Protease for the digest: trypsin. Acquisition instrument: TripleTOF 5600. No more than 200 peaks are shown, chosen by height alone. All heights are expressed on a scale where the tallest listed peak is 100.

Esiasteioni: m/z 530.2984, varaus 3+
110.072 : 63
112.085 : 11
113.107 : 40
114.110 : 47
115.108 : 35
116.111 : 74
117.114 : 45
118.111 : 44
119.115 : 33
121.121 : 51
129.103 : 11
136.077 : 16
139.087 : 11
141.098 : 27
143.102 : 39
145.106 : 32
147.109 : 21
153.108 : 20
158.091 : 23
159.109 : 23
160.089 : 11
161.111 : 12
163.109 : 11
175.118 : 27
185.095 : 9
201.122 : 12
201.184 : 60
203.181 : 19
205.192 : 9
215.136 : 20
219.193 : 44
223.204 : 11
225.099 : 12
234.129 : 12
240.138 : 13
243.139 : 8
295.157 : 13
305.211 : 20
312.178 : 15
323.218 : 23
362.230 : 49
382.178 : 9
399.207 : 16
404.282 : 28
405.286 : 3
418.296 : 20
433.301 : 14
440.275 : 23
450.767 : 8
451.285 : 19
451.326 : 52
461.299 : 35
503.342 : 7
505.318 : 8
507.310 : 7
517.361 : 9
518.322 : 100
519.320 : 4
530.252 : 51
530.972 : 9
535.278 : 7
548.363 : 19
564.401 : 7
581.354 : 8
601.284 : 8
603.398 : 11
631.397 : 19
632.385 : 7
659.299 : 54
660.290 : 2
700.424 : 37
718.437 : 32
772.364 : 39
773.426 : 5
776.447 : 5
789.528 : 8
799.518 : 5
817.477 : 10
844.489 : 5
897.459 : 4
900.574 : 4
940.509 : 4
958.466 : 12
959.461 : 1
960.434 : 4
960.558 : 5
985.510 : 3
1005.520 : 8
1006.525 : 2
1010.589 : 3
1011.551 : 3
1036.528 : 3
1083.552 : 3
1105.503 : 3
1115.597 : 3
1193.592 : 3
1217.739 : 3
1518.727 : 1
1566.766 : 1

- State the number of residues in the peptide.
  Its length is 12 residues.

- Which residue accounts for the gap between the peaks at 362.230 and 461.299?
  Peak-to-peak difference 99.069; matches valine (V), residue mass 99.068.

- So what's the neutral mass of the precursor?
  1587.873 Da, which is the difference m/z − 1.00728 multiplied by 3.

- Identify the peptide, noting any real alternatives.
  [+304.2054]-GVGISVLEMSHR
Reliability: 99%

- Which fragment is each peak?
  518.322 is b3, 116.111 is tag reporter, 110.072 is immonium H, 659.299 is y5, 121.121 is tag reporter, 362.230 is b1, 114.110 is tag reporter, 117.114 is tag reporter, 118.111 is tag reporter, 113.107 is tag reporter, 772.364 is y6, 700.424 is b5-H2O, 461.299 is b2, 115.108 is tag reporter, 119.115 is tag reporter, 718.437 is b5, 175.118 is y1, 158.091 is y1-NH3, 305.211 is tag ion, 631.397 is b4, 399.207 is y3, 312.178 is y2, 433.301 is a2, 958.466 is y8, 112.085 is immonium R-NH3, 382.178 is y3-NH3, 959.461 is y8 M+1

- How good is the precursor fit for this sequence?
  The calculated m/z equals 530.2976; accordingly, the error equals +1.5 ppm.

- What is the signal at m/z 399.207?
  Identity of m/z 399.207: y3 - the last 3 residues (SHR), charge 1+.